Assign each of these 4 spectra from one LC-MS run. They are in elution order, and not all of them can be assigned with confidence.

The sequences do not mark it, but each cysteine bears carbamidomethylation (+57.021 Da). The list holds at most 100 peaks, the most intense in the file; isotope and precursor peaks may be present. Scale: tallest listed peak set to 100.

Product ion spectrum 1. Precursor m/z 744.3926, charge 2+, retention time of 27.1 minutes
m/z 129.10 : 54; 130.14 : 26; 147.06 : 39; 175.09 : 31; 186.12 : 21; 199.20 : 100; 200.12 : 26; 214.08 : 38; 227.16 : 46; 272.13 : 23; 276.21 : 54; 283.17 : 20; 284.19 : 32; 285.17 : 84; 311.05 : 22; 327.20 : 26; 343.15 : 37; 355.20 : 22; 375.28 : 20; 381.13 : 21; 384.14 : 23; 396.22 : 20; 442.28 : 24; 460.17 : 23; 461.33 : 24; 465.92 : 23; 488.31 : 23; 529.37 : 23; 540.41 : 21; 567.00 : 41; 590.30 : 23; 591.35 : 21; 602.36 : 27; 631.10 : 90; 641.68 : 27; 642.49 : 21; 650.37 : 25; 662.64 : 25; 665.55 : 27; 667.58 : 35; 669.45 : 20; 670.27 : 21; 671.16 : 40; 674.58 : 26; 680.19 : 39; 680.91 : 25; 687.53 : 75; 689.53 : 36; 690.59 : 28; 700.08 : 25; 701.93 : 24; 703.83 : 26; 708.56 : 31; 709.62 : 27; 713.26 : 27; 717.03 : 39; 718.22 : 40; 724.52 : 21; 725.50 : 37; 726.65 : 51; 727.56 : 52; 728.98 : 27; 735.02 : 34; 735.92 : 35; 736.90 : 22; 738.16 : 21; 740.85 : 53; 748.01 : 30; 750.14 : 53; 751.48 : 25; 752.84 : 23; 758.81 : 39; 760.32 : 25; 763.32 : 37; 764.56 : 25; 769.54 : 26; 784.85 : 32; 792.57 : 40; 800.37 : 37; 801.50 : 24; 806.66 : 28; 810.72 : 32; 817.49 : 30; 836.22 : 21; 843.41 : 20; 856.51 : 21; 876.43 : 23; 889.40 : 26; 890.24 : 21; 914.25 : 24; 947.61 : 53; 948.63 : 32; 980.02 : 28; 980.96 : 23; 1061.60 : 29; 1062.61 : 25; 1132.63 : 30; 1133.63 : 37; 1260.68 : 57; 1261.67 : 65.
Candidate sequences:
- LLGAADEQVEKADK isolated at M+1: 0.99
Bonds covered: 10 of 13
Peak annotations: 199.20 [a2] | 631.10 [y12++] | 687.53 [y13++] | 1260.68 [y12] | 129.10 [y1-H2O] | 227.16 [b2] | 567.00 [y10++] | 147.06 [y1] | 689.53 [y6] | 735.02 [prec-H2O++] | 284.19 [b3] | 817.49 [y7] | 1132.63 [y10] | 1061.60 [y9] | 602.36 [y11++] | 327.20 [a4] | 461.33 [y4] | 590.30 [y5] | 355.20 [b4] | 670.27 [b7]

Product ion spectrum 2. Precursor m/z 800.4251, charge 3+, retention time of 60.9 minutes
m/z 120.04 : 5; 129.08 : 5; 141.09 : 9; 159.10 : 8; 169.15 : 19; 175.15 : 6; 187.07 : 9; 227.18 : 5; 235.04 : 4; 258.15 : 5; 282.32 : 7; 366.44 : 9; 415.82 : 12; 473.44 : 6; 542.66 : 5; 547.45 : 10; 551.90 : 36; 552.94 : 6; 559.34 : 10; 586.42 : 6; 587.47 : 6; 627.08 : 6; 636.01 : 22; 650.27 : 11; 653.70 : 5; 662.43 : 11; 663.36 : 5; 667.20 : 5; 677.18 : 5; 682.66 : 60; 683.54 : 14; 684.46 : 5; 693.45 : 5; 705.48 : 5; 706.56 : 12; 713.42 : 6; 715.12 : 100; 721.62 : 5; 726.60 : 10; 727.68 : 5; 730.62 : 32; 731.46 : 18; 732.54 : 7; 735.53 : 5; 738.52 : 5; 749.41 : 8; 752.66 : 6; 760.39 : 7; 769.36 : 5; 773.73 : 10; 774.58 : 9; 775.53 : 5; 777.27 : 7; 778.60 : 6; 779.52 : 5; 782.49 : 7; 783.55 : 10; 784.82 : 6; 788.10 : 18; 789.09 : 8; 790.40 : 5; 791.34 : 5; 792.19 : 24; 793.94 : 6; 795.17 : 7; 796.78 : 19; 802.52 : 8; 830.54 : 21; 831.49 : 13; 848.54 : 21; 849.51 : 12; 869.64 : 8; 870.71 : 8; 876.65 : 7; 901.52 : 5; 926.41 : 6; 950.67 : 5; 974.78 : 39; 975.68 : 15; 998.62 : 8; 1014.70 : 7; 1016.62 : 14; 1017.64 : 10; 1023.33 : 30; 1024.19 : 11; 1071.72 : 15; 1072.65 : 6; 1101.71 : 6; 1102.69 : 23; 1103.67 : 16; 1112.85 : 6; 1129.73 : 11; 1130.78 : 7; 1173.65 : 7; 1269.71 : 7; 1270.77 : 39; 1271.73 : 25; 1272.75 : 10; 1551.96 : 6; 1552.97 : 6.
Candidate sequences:
- HPAIATASVPALPAPETLN[+0.9840]DEKR: 0.90
Bonds covered: 9 of 22
Peak annotations: 1270.77 [y11] | 551.90 [y9++] | 1271.73 [y11 iso1] | 1102.69 [y9] | 636.01 [y11++] | 830.54 [b9-H2O] | 848.54 [b9] | 1103.67 [y9 iso1] | 1016.62 [b11] | 831.49 [b9-H2O iso1] | 849.51 [b9 iso1] | 1129.73 [b12] | 662.43 [y5 or b7] | 547.45 [y4] | 1017.64 [b11 iso1] | 869.64 [y16++ or b18++] | 998.62 [b11-H2O] | 749.41 [b8] | 1173.65 [y10] | 876.65 [y7] | 1130.78 [b12 iso1] | 175.15 [y1] | 1551.96 [y14] | 1552.97 [y14 iso1]

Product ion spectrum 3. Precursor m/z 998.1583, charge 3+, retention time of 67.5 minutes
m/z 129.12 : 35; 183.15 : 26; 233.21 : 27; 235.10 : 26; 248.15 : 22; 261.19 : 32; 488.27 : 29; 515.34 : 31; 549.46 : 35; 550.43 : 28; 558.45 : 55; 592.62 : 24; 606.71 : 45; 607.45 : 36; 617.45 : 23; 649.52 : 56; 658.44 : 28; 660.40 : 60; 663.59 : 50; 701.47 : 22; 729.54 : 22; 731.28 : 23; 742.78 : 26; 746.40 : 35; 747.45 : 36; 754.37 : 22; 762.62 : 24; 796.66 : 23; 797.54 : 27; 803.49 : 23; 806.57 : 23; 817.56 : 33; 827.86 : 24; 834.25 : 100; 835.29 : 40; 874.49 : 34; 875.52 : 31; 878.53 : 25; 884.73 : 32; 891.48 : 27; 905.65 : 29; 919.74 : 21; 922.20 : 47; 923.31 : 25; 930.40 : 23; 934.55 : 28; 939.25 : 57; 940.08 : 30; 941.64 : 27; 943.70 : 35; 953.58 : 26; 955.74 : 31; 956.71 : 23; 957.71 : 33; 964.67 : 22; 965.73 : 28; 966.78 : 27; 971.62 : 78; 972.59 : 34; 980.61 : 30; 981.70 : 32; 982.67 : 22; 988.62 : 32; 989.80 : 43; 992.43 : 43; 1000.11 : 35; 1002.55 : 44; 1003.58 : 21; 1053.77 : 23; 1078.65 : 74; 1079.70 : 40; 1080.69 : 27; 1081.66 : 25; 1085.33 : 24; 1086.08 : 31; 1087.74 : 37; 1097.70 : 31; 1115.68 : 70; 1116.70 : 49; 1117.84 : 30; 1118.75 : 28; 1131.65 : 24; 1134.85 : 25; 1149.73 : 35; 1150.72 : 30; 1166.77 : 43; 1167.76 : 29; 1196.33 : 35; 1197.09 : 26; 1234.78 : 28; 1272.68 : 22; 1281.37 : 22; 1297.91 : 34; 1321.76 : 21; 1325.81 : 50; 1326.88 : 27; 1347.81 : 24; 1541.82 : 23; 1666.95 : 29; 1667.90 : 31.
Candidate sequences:
- RTDDEEAGKIPLPTFGDAPPHSPEWTK isolated at M+1: 0.99
Bonds covered: 16 of 26
Peak annotations: 834.25 [y15++] | 1078.65 [y9] | 1115.68 [b10] | 660.40 [y5] | 939.25 [y17++] | 558.45 [b10++] | 663.59 [b12++] | 1325.81 [b12] | 1116.70 [b10 iso1] | 922.20 [b17++] | 1002.55 [b9] | 1166.77 [b22++] | 1079.70 [y9 iso1] | 747.45 [y6] | 746.40 [b6] | 1149.73 [y10] | 129.12 [a1 or y1-H2O] | 874.49 [b8] | 957.71 [b18++] | 817.56 [b7] | 981.70 [y8] | 1667.90 [y15 iso1] | 1150.72 [y10 iso1] | 488.27 [b4] | 1666.95 [y15] | 1326.88 [b12 iso1] | 1131.65 [y10-H2O] | 762.62 [b14++] | 617.45 [b5] | 982.67 [y8 iso1] | 248.15 [y2] | 1003.58 [b9 iso1] | 1321.76 [y12]

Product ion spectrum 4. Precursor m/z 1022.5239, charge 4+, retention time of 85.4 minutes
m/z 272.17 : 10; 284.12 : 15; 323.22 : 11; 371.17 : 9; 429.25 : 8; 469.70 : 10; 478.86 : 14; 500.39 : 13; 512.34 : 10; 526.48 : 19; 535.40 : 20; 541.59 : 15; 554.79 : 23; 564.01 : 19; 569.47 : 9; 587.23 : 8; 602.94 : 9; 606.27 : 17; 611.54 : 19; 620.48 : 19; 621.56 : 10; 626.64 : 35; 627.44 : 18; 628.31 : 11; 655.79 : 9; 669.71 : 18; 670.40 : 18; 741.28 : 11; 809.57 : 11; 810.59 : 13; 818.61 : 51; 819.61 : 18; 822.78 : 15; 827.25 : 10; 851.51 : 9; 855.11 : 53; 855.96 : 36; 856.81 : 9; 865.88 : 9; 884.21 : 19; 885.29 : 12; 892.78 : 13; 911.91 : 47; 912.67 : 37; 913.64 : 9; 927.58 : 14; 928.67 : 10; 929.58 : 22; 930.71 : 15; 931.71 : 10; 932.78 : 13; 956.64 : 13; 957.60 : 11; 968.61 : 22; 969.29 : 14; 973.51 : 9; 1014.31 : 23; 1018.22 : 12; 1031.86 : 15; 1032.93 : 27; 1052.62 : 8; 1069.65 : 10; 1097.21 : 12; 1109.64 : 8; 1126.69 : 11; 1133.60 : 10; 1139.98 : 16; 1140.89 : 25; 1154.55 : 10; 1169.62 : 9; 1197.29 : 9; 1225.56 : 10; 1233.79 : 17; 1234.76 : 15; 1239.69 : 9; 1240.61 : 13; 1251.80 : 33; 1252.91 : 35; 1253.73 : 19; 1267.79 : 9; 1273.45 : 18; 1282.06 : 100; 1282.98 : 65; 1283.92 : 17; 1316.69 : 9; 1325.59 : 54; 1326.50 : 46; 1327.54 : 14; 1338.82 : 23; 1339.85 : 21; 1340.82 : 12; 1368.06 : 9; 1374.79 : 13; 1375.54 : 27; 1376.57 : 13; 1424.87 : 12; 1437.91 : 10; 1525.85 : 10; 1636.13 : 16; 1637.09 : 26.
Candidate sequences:
- GLPAN[+0.9840]GKEEETLVVSPWSEQLGEPSLSPPKPCLSSLPR: 0.60
- other: 0.40
Peak annotations: 1282.06 [y23++] | 1325.59 [y24++] | 855.11 [y23+++] | 818.61 [y15++] | 911.91 [y17++] | 626.64 [y11++] | 1251.80 [y11] | 1338.82 [y12] | 929.58 [y8] | 1636.13 [y15] | 930.71 [y8 iso1] | 822.78 [y22+++] | 1240.61 [b12] | 1374.79 [y25++] | 1018.22 [prec-H2O++++] | 1154.55 [y10] | 1525.85 [b15] | 272.17 [y2] | 1109.64 [b11-H2O]

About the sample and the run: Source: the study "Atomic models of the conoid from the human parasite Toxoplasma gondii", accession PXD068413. The specimen is from Toxoplasma gondii. Digest: trypsin. Tandem mass spectra were obtained on Orbitrap Eclipse. MS2 resolution: low (0.5 m/z tolerance).